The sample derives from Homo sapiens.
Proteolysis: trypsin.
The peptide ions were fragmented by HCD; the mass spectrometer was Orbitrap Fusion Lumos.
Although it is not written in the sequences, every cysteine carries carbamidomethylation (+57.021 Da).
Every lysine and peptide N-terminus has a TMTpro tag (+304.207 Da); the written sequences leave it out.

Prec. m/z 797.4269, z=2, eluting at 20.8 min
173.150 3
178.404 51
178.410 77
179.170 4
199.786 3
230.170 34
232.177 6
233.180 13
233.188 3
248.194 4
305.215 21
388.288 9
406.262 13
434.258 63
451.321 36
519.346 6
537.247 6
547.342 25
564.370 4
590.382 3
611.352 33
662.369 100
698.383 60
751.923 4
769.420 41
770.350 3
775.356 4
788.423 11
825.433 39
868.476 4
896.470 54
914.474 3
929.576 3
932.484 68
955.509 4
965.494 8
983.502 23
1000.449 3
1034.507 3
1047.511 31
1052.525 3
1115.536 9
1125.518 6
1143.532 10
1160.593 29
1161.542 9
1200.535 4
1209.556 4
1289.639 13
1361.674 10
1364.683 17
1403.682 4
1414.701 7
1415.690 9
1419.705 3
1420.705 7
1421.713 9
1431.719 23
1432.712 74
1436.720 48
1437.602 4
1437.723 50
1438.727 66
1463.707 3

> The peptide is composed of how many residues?
Length: 8 residues.

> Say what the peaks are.
662.369 b3
932.484 y5
434.258 b1
698.383 y3
896.470 b5
769.420 y4
825.433 b4
451.321 y1
611.352 y2
1047.511 y6
1160.593 y7
547.342 b2
983.502 b6
305.215 intact tag
406.262 a1
788.423 precursor-H2O++
1143.532 b7
1115.536 a7
965.494 b6-H2O
519.346 a2
1125.518 b7-H2O
955.509 a6
868.476 a5
914.474 y5-H2O

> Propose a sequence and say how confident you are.
EIDYASCK (confident, 99%)

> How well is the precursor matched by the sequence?
The m/z calculates to 797.4255, so the error is +1.7 ppm.

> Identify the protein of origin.
Paired amphipathic helix protein Sin3a (SIN3A, Q96ST3), residues 545 to 552; the same sequence is also encoded elsewhere (other genes: 1).